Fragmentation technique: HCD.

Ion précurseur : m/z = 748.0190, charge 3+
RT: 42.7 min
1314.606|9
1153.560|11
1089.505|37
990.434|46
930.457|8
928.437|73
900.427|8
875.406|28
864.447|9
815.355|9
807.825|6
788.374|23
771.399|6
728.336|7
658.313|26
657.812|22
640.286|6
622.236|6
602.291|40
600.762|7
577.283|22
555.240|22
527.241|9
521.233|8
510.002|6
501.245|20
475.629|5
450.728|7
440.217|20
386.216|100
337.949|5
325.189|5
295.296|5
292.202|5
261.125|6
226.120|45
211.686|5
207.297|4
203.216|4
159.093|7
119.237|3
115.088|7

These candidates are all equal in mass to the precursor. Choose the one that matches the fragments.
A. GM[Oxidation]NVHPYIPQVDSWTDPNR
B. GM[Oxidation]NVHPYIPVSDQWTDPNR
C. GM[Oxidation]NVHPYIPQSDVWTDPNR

A, i.e. GM[Oxidation]NVHPYIPQVDSWTDPNR.

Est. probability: 0.99
Marked peaks: 386.216 = y3; 928.437 = b8; 990.434 = y8; 226.120 = internal-PQ; 602.291 = y5; 1089.505 = y9; 875.406 = y7; 658.313 = y11++ isotope; 788.374 = y6; 657.812 = y11++; 555.240 = b5; 577.283 = b10++; 440.217 = internal-PQVD; 501.245 = y4; 1153.560 = b10; 864.447 = b8-CH4SO; 815.355 = b7; 1314.606 = y11; 527.241 = a5; 159.093 = imm W; 600.762 = y10-NH3++; 261.125 = internal-PY; 325.189 = internal-PQV